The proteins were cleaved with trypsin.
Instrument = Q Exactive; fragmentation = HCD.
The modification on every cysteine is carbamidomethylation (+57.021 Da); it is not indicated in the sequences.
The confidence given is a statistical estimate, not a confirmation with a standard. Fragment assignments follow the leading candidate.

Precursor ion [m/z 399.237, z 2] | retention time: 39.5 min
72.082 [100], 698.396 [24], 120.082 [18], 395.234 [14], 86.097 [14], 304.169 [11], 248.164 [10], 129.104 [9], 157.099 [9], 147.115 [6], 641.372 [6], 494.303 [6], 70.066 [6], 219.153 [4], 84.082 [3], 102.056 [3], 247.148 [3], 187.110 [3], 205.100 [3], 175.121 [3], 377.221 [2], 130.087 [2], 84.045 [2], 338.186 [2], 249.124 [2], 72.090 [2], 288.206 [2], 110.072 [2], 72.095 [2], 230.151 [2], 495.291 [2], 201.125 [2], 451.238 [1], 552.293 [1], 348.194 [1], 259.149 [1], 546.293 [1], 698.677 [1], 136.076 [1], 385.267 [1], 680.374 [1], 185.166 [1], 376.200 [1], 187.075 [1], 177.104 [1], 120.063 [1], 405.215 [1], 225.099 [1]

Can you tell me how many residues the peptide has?
It has 7 residues.

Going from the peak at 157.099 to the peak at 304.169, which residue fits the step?
Peak-to-peak difference 147.070; matches phenylalanine (F), residue mass 147.068.

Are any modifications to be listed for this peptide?
Modifications to report: none.

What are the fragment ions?
y1 = 147.115 | y2 = 248.164 | y3 = 395.234 | y4 = 494.303 | y5 = 641.372 | y6 = 698.396 | b2 = 157.099 | b3 = 304.169 | y1-NH3 = 130.087 | y2-H2O = 230.151 | y3-H2O = 377.221 | a2 = 129.104 | internal-GF-CO = 177.104 | internal-GF = 205.100 | internal-FV-CO = 219.153 | internal-FV = 247.148 | internal-FT = 249.124 | internal-VFT = 348.194 | internal-GFVF = 451.238 | imm. V = 72.082 | imm. K-NH3 = 84.082 | imm. F = 120.082

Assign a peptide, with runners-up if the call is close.
- VGFVFTK (99%)

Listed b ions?
b2 and b3.

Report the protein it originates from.
Putative ribosomal protein uL10-like (RPLP0P6, Q8NHW5), residues 86 to 92; the same sequence is also encoded elsewhere (other genes: 1).

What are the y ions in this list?
y1, y2, y3, y4, y5 and y6.